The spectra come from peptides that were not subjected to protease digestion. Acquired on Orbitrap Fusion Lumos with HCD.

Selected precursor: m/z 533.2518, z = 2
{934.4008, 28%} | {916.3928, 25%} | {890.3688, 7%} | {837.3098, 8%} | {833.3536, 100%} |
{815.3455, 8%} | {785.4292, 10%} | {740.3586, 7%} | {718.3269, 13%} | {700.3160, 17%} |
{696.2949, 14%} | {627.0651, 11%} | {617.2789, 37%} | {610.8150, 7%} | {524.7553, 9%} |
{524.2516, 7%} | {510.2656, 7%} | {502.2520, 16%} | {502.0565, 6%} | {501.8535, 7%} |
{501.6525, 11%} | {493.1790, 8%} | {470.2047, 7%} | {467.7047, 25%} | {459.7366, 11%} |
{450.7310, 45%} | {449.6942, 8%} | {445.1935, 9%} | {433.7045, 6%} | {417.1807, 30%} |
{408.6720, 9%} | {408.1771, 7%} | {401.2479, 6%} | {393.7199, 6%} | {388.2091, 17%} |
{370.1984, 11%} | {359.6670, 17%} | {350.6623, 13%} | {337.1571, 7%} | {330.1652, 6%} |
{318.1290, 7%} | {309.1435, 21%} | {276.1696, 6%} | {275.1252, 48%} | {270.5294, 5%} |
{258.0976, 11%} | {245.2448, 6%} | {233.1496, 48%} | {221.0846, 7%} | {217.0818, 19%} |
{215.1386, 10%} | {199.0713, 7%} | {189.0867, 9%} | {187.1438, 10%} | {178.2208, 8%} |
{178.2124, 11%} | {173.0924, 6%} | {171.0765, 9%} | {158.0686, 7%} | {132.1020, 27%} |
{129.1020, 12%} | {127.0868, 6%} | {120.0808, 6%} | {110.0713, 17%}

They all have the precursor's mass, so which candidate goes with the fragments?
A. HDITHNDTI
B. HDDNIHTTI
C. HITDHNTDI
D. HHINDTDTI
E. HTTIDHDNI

Which one? D, HHINDTDTI.

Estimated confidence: very high
Fragment matches:
* 110.0713 = imm. H
* 132.1020 = y1
* 189.0867 = internal-DT-CO
* 199.0713 = internal-DT-H2O
* 215.1386 = y2-H2O
* 217.0818 = internal-DT
* 233.1496 = y2
* 275.1252 = b2
* 309.1435 = b5++
* 318.1290 = internal-TDT
* 330.1652 = y3-H2O
* 350.6623 = b6-H2O++
* 359.6670 = b6++
* 370.1984 = b3-H2O
* 388.2091 = b3
* 408.1771 = b7-H2O++
* 417.1807 = b7++
* 467.7047 = b8++
* 502.2520 = b4
* 524.2516 = p-H2O++
* 524.7553 = p-H2O++ isotope
* 617.2789 = b5
* 700.3160 = b6-H2O
* 718.3269 = b6
* 815.3455 = b7-H2O
* 833.3536 = b7
* 916.3928 = b8-H2O
* 934.4008 = b8